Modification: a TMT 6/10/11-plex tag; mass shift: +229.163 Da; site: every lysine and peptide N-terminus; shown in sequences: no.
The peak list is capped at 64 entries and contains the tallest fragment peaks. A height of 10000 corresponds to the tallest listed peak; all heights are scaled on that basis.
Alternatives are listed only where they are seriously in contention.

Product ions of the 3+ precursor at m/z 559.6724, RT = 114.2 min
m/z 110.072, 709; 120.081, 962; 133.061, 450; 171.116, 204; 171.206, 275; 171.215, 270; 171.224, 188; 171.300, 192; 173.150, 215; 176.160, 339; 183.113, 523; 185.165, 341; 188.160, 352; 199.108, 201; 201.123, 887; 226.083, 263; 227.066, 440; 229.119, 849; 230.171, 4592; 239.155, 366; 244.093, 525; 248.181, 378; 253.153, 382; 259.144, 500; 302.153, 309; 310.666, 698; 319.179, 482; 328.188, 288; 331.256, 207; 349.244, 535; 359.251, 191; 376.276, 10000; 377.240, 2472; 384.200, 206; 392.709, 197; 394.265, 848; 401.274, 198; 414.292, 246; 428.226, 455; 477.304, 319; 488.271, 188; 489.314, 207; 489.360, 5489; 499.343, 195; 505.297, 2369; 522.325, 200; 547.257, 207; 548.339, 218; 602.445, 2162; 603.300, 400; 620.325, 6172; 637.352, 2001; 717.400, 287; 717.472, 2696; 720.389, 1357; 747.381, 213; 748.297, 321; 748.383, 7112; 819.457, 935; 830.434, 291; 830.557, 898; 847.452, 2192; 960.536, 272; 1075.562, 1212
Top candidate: FQDQVLDLLK (firm, 99%)
Mods: only the fixed ones; Calculated mass: 1675.9915 Da; Mass error: +2.3 ppm; Explained intensity: 79%; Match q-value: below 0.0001; Protein match: Fanconi anemia group I protein (FANCI, Q9NVI1); Measured neutral mass: 1675.995 Da
Matched peaks: {"120.08": "imm. F", "201.12": "int(LD-CO)", "229.12": "int(LD)", "230.17": "intact tag", "244.09": "int(QD)", "328.19": "int(VLD)", "349.24": "a1", "359.25": "y1-NH3", "376.28": "y1", "377.24": "b1", "477.30": "a2", "488.27": "b2-NH3", "489.36": "y2", "505.30": "b2", "602.45": "y3", "603.30": "b3-NH3", "620.33": "b3", "717.47": "y4", "720.39": "a4", "748.38": "b4", "819.46": "a5", "830.56": "y5", "847.45": "b5", "960.54": "b6", "1075.56": "b7"}

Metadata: Organism: Homo sapiens. The sample: strain: HUDEP2; material: cells; mixed conditions: wild type and HBB knockout. Proteins were proteolysed with trypsin. Mass spectrometer LTQ Orbitrap, fragmentation HCD.